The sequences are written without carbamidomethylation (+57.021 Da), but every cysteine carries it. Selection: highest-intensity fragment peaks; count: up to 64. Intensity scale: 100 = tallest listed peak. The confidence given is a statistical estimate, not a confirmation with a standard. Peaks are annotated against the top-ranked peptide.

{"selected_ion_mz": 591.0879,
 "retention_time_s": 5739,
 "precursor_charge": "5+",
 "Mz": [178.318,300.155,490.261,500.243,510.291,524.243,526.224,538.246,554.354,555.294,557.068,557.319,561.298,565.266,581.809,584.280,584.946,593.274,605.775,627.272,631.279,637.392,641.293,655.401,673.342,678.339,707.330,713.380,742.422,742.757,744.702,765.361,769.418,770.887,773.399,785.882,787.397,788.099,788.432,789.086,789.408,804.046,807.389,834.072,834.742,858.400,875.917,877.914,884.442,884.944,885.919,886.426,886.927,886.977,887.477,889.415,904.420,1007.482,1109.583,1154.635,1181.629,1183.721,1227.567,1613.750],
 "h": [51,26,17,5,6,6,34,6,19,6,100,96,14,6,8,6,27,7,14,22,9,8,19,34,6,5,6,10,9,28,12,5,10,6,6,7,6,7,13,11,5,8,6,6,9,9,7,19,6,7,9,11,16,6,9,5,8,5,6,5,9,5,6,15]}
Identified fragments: y11+++ 490.261; y18+++ 744.702; b15-H2O++ 858.400; c10++ 593.274; z14++ 13C 884.944; c15++ 875.917; c15+++ 584.280; z20+++ 834.072; c12++ 707.330; c14++ 807.389; z14++ 884.442; z5 673.342; c8++ 500.243; y10++ 678.339
Sequence: SHPNFHYVEGDISIHTEWIEYHIK (0.90)
Elemental formula: C137H191N35O39 | Monoisotopic mass: 2950.4038 Da | Cleavages seen: 9 of 23 | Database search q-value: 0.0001 | Neutral mass: 2950.403 Da | Residues the ladder does not order: S1-N4, F5-H6, Y7-V8, E9-G10, D11-I12, T16-I19, E20-K24

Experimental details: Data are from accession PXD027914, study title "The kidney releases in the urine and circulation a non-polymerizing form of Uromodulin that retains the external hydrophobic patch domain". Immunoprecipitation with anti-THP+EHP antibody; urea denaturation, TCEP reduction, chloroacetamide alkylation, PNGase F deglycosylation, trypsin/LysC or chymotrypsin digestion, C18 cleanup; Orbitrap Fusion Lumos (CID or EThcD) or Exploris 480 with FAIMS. Experimental condition: organism: Homo sapiens; method: Orbitrap Fusion Lumos, trypsin digest, EThcD. For digestion, trypsin was used. Fragmentation method: EThcD.